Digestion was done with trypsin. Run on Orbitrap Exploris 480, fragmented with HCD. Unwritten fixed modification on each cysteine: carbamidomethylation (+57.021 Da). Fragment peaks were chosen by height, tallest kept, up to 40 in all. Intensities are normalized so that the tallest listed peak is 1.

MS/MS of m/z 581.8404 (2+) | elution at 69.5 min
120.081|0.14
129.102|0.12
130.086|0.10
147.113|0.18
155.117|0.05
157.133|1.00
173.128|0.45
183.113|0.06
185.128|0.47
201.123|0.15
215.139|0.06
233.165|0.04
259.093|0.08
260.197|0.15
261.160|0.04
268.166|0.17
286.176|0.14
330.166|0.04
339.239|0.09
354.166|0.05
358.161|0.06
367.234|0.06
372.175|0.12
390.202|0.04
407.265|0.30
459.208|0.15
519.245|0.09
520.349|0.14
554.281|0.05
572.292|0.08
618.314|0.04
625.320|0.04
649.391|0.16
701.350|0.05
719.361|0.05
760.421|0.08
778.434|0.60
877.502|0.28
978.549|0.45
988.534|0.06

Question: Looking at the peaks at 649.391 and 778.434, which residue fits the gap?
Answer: The spacing comes out at 129.043. That corresponds to glutamate (E), residue mass 129.043.

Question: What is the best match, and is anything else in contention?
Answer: ALTVEEIFLK, 99%

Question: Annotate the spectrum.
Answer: imm. F (120.081), y1-H2O (129.102), y1-NH3 (130.086), y1 (147.113), a2 (157.133), TV-CO internal (173.128), TV-H2O internal (183.113), b2 (185.128), TV internal (201.123), LT internal (215.139), IF-CO internal (233.165), EE internal (259.093), y2 (260.197), IF internal (261.160), b3-H2O (268.166), b3 (286.176), TVE internal (330.166), EEI-H2O internal (354.166), VEE internal (358.161), b4-H2O (367.234), EEI internal (372.175), EIF internal (390.202), y3 (407.265), TVEE internal (459.208), EEIF internal (519.245), y4 (520.349), b6-H2O (625.320), y5 (649.391), y6-H2O (760.421), y6 (778.434), y7 (877.502), y8 (978.549)

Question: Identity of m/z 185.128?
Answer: At m/z 185.128: b2, corresponding to the first 2 residues (AL), charge 1+.

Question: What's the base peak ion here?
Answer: The ion observed at m/z 157.133 is a2. It represents the first 2 residues (AL), charge 1+, minus CO.